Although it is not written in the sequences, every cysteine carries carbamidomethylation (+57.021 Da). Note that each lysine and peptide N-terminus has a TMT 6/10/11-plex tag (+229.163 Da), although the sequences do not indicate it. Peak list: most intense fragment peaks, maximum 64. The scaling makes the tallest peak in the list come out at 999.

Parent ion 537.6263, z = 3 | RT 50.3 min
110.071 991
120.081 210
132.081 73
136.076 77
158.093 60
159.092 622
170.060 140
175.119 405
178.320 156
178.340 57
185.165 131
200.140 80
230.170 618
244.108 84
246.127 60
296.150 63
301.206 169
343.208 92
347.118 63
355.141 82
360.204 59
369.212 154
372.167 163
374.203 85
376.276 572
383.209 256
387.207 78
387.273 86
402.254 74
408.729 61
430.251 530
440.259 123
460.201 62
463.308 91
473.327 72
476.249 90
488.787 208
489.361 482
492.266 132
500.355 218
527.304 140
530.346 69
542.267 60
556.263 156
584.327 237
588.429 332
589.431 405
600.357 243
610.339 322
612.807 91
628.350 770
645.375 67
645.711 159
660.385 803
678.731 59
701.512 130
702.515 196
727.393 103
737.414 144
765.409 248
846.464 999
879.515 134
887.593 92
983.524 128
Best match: AEPTHWCLLVR, 99%
Mods: only the fixed ones
Formula: C70[13C]4H116N19[15N]O18S
Calculated monoisotopic mass: 1609.8602 Da
Share of listed intensity explained: 62%
Cleavages seen: 9 of 10
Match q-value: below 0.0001
Protein match: Cleavage and polyadenylation specificity factor subunit 1 (CPSF1, Q10570)
Species: Homo sapiens
Precursor neutral mass: 1609.857 Da
Stretches of unproven order: L9-V10
What each peak is:
imm. H	110.071
y1-NH3	158.093
imm. W	159.092
y1	175.119
intact tag	230.170
b1	301.206
int WC	347.118
b5-H2O 2+	374.203
b5 2+	383.209
int CLL	387.207
y3	387.273
a2	402.254
b2	430.251
int WCL	460.201
b6 2+	476.249
y7 2+	492.266
y4	500.355
b3	527.304
b7 2+	556.263
a4	600.357
b4-H2O	610.339
b8 2+	612.807
b4	628.350
y5	660.385
a5	737.414
b5	765.409
y6	846.464
y7	983.524

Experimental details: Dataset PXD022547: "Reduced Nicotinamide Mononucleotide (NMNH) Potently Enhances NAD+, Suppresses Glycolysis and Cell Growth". In terms of species, the sample is from Homo sapiens. The sample: material: cultured cells. The proteins were cleaved with trypsin. Measured on Orbitrap Fusion Lumos (HCD).